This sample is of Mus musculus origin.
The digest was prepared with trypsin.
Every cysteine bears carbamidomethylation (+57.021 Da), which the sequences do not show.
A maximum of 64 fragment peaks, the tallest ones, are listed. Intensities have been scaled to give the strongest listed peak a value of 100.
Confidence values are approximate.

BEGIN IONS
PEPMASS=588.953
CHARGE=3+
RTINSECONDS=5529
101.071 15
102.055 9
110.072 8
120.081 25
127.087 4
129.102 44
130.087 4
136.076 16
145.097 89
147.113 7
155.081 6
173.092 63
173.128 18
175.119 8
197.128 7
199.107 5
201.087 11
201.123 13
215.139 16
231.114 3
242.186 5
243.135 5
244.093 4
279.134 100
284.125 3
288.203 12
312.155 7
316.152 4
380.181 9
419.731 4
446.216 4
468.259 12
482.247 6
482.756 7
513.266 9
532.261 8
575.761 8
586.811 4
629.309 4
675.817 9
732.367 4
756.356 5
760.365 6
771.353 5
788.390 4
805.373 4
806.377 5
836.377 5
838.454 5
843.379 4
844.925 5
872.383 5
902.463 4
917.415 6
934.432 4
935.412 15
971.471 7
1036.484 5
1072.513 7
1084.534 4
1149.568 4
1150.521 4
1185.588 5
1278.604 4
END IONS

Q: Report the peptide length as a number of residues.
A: 15 residues in total.

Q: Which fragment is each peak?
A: 279.13 is y2 +PY, 380.18 is y3 +T, 312.16 is y5++ +DK, 760.37 is y6 +H, 1150.52 is y9 +DQF, 575.76 is y9++, 675.82 is y11++ +SL, 732.37 is y12++ +L, 173.09 is b2 +TA, 155.08 is b2-H2O, 284.13 is b3-H2O, 145.10 is a2, 173.13 is int(LS-CO), 199.11 is int(TP), 201.09 is int(AE), 201.12 is int(LS), 215.14 is int(EL-CO), 243.14 is int(EL), 244.09 is int(DQ), 316.15 is int(SLD), 101.07 is immonium Q, 102.06 is immonium E, 110.07 is immonium H, 120.08 is immonium F, 136.08 is immonium Y

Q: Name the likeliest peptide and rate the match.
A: TAELSLDQFHDKTPY
Match confidence: secure, 99%

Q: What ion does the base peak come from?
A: m/z: 279.134 | Ion: y2 | Description: the last 2 residues (PY), charge 1+